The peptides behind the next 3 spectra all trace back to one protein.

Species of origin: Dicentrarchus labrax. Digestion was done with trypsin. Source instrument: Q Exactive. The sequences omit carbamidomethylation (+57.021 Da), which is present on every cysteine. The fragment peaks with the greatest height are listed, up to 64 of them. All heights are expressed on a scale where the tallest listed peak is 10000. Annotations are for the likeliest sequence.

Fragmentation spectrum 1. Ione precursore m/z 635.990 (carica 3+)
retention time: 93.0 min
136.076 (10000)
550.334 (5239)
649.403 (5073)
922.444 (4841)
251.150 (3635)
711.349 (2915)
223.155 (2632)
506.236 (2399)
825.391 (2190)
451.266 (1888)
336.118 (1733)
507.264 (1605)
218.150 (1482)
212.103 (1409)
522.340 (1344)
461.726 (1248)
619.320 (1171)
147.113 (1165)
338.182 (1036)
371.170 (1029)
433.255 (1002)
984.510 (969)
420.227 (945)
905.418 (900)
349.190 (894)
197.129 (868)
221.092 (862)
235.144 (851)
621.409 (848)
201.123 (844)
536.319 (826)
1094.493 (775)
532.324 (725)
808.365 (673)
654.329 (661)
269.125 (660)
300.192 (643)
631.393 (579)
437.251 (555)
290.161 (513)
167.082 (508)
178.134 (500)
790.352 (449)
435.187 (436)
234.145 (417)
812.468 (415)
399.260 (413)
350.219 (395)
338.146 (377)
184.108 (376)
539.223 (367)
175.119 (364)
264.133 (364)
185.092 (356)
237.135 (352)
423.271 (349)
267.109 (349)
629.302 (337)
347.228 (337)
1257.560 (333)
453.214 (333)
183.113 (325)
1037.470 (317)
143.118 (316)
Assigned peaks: Y immonium 136.076 | y1 147.113 | int. PN-CO 184.108 | y2-NH3 201.123 | int. PN 212.103 | y2 218.150 | int. YG 221.092 | a2 223.155 | b2 251.150 | int. PNG 269.125 | int. SLV 300.192 | int. YGD 336.118 | b3 338.182 | y3 349.190 | int. SLVV 399.260 | y4 420.227 | a4 423.271 | b4-H2O 433.255 | int. VYGD 435.187 | b4 451.266 | y9-NH3++ 453.214 | y9++ 461.726 | y5 507.264 | a5 522.340 | b5-H2O 532.324 | b5 550.334 | a6 621.409 | b6-H2O 631.393 | b6 649.403 | y6 654.329 | y7 711.349 | y8-NH3 808.365 | b7 812.468 | y8 825.391 | y9-NH3 905.418 | y9 922.444 | b9 984.510 | y10 1037.470 | y11 1094.493 | y12 1257.560
Peptide call: HISLVVYGDPNGFSAMAK (99%)

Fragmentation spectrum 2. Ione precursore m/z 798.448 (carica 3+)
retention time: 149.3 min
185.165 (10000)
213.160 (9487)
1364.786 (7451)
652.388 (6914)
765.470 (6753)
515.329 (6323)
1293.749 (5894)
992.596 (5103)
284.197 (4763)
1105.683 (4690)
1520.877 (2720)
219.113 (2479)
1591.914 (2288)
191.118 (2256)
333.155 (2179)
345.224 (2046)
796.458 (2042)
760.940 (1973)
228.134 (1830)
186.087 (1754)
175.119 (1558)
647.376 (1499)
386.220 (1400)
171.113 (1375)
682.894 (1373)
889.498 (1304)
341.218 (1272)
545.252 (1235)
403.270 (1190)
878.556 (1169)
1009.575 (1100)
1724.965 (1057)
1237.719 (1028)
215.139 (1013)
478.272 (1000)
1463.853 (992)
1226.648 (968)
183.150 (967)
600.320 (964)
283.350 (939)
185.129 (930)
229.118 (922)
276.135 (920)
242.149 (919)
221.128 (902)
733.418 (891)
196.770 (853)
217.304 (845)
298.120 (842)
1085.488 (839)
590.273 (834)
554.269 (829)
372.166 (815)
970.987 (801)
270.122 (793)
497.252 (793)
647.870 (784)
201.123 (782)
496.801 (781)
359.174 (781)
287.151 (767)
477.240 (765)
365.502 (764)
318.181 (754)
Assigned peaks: int. VA 171.113 | y1 175.119 | a2 185.165 | int. GQ 186.087 | int. AF-CO 191.118 | b2 213.160 | int. AF 219.113 | int. IN 228.134 | int. AFG 276.135 | b3 284.197 | y6-NH3++ 318.181 | int. FGQ 333.155 | int. INI 341.218 | y3 345.224 | int. MIN 359.174 | int. GQW 372.166 | y9++ 496.801 | y5 515.329 | y12++ 647.376 | y6 652.388 | y13++ 682.894 | y15++ 760.940 | y7 765.470 | y16++ 796.458 | y8 878.556 | y17++ 889.498 | y9 992.596 | y10 1105.683 | y12 1293.749 | y13 1364.786 | y14 1463.853 | y15 1520.877 | y16 1591.914
Peptide call: IVAFGQWAGVAGMINILHGLGLR (99%)

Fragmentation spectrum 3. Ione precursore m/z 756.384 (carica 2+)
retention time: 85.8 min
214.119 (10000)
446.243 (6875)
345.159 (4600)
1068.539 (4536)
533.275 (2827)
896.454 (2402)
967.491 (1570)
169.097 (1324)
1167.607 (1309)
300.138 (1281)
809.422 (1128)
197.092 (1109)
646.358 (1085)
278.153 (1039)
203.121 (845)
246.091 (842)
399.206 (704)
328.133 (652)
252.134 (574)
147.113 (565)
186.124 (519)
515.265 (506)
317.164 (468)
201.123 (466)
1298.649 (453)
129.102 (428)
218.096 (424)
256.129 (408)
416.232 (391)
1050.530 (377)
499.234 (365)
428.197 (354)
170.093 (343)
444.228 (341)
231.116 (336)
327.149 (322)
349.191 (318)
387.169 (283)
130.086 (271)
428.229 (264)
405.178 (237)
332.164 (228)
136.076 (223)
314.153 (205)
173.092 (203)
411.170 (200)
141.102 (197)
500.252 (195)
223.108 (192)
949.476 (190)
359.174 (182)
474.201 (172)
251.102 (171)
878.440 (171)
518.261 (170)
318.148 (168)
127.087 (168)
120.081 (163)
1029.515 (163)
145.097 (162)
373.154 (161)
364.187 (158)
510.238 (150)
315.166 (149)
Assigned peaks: y1-H2O 129.102 | y1-NH3 130.086 | Y immonium 136.076 | int. PA-CO 141.102 | int. TA-CO 145.097 | y1 147.113 | int. PA 169.097 | int. TA 173.092 | a2 186.124 | b2-NH3 197.092 | int. VT 201.123 | int. MV-CO 203.121 | b2 214.119 | int. NM-CO 218.096 | int. SY-CO 223.108 | int. MV 231.116 | int. NM 246.091 | int. SY 251.102 | int. SPA 256.129 | y2 278.153 | int. PAM 300.138 | a3 317.164 | b3-H2O 327.149 | b3-NH3 328.133 | y3-NH3 332.164 | b3 345.159 | y3 349.191 | int. SYL 364.187 | int. SPAM 387.169 | a4 416.232 | b4 444.228 | y4 446.243 | y5-H2O 515.265 | y5 533.275 | y6 646.358 | y7 809.422 | y8-H2O 878.440 | y8 896.454 | y9-H2O 949.476 | y9 967.491 | y10-H2O 1050.530 | y10 1068.539 | y11 1167.607 | y12 1298.649
Peptide call: VNMVTASYLSPAMK (99%)

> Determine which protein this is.
Alpha-aminoadipic semialdehyde synthase, mitochondrial (aass, A0A8C4F600).

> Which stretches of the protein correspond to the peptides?
IVAFGQWAGVAGMINILHGLGLR (189-211), VNMVTASYLSPAMK (608-621), HISLVVYGDPNGFSAMAK (891-908).

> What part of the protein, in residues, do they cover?
The covered part amounts to 55 of 962 residues (6%).